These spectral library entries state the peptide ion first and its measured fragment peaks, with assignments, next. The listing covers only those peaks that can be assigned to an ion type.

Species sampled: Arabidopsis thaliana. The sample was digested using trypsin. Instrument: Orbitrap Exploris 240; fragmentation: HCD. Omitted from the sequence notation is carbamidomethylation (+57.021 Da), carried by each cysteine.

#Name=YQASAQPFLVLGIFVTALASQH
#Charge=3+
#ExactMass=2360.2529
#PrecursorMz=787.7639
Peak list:
(110.072 m/z, 2600) "immonium H"
(120.081 m/z, 8486) "immonium F"
(136.076 m/z, 6895) "immonium Y"
(156.077 m/z, 8589) "y1"
(173.093 m/z, 831) "internal TA"
(185.129 m/z, 837) "internal AL"
(185.166 m/z, 1375) "internal LV-CO"
(201.124 m/z, 906) "internal VT"
(213.161 m/z, 1028) "internal LV"
(217.134 m/z, 2671) "internal PF-CO"
(219.150 m/z, 1899) "internal FV-CO"
(245.131 m/z, 1584) "internal PF"
(247.144 m/z, 1121) "internal FV"
(261.159 m/z, 1161) "internal FL"
(266.128 m/z, 1065) "y2-H2O"
(267.111 m/z, 1803) "y2-NH3"
(270.183 m/z, 1398) "internal VLG"
(275.105 m/z, 1201) "b2-NH3"
(284.136 m/z, 1359) "y2"
(292.131 m/z, 6787) "b2"
(358.217 m/z, 2061) "internal PFL"
(363.169 m/z, 2010) "b3"
(371.168 m/z, 7852) "y3"
(442.206 m/z, 6011) "y4"
(457.283 m/z, 1376) "internal PFLV"
(521.238 m/z, 1066) "b5"
(555.290 m/z, 5820) "y5"
(570.363 m/z, 1049) "internal PFLVL"
(626.326 m/z, 4922) "y6"
(649.297 m/z, 5884) "b6"
(709.367 m/z, 1132) "y7-H2O"
(727.376 m/z, 10000) "y7"
(746.346 m/z, 1075) "b7"
(826.446 m/z, 5718) "y8"
(893.418 m/z, 3582) "b8"
(973.511 m/z, 6719) "y9"
(1006.504 m/z, 6104) "b9"
(1086.600 m/z, 1425) "y10"
(1105.569 m/z, 2917) "b10"
(1143.614 m/z, 5498) "y11"
(1256.693 m/z, 2227) "y12"
(1275.679 m/z, 4666) "b12"
END
Est. probability: 0.99